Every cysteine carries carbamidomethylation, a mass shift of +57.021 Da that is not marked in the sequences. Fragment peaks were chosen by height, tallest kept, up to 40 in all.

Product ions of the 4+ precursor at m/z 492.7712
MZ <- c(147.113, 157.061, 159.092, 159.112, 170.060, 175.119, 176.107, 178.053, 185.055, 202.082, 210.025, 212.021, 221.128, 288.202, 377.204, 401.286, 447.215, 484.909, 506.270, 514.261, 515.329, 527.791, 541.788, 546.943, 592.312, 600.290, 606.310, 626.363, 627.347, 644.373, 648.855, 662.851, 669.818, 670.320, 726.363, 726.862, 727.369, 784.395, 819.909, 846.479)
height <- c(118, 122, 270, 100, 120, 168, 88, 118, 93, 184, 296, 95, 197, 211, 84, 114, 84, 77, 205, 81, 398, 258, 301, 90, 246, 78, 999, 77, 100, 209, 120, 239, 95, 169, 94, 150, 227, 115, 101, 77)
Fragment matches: 175.119 [y1] | 288.202 [y2] | 401.286 [y3] | 515.329 [y4] | 644.373 [y5] | 626.363 [b5] | 506.270 [b8^2+] | 541.788 [b9^2+] | 606.310 [b10^2+] | 662.851 [b11^2+] | 727.369 [b12^2+] | 784.395 [b13^2+] | 627.347 [y5-NH3] | 514.261 [internal-LERD]
Suggested sequence: VRQLERDNAELENLIR
P(correct): 0.99
PTMs: none; Molecular formula: C82H142N28O28; Calculated monoisotopic mass: 1967.0548 Da; Precursor error: +0.4 ppm; Share of listed intensity explained: 49%; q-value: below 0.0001; Observed mass: 1967.056 Da; Residues whose order the peaks leave open: V1-E5, R6-N8

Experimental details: Species listed for the study: Homo sapiens and Mus musculus. The protease used was trypsin. These spectra were measured on Q Exactive.